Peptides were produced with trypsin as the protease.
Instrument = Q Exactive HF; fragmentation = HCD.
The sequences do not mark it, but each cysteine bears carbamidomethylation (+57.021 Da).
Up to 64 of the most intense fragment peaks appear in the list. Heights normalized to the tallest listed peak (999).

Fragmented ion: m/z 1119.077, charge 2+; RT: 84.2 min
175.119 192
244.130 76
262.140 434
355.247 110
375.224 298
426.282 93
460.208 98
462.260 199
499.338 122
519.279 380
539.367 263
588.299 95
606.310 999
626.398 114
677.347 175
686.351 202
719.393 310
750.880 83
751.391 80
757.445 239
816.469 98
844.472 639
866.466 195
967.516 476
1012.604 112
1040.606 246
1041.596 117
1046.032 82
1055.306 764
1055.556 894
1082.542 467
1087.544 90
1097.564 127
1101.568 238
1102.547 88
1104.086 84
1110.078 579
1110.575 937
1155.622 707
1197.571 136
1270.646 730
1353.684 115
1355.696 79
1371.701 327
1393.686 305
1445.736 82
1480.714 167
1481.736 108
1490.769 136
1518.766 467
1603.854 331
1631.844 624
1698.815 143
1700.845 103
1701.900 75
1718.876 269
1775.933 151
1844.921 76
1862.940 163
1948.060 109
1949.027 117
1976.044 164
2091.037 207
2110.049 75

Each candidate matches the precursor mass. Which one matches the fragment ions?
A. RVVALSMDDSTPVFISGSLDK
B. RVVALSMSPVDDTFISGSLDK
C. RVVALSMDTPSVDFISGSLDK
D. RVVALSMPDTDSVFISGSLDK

B: RVVALSMSPVDDTFISGSLDK.

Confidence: 0.99
Peak identities: {"606.310": "y6", "1110.575": "precursor-NH3++", "1270.646": "b12", "1155.622": "b11", "844.472": "b8", "1631.844": "b15", "1110.078": "precursor-H2O++", "967.516": "y9", "1518.766": "b14", "1082.542": "y10", "262.140": "y2", "519.279": "y5", "1603.854": "a15", "1371.701": "b13", "719.393": "y7", "1393.686": "y13", "375.224": "y3", "1718.876": "b16", "539.367": "b5", "1040.606": "b10", "757.445": "b7", "2091.037": "b20", "686.351": "b13++", "462.260": "y4", "866.466": "y8", "677.347": "b13-H2O++", "1480.714": "y14", "1976.044": "b19", "1862.940": "b18", "1775.933": "b17", "1698.815": "y16", "1197.571": "y11", "1490.769": "a14", "1353.684": "b13-H2O", "626.398": "b6", "1012.604": "a10", "355.247": "b3", "1700.845": "b16-H2O", "588.299": "y6-H2O", "426.282": "b4", "750.880": "b14-H2O++", "1046.032": "b20++", "1844.921": "b18-H2O", "244.130": "y2-H2O"}